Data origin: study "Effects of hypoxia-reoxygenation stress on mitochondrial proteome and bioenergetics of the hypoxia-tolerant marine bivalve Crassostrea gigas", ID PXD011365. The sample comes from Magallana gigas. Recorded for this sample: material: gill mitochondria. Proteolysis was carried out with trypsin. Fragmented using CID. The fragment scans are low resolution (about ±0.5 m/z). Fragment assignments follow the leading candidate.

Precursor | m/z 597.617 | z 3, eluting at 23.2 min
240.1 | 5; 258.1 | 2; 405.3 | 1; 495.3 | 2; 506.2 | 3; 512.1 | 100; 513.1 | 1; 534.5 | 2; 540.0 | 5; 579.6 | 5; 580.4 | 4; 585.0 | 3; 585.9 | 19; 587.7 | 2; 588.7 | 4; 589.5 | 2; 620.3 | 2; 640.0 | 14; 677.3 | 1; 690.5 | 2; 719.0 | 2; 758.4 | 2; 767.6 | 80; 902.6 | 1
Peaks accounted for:
  540.0 y9++
  640.0 y11++ +TV
  767.6 y14++ +PGT
  512.1 y14+++
  240.1 b2-H2O
  495.3 b5-H2O
  585.0 b11-H2O++
Sequence: EQPGTTVSEKEAEETR (99%)
Mods: none; Share of listed intensity explained: 79%; Cleavages seen: 3 of 15; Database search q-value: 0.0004; Measured neutral mass: 1789.829 Da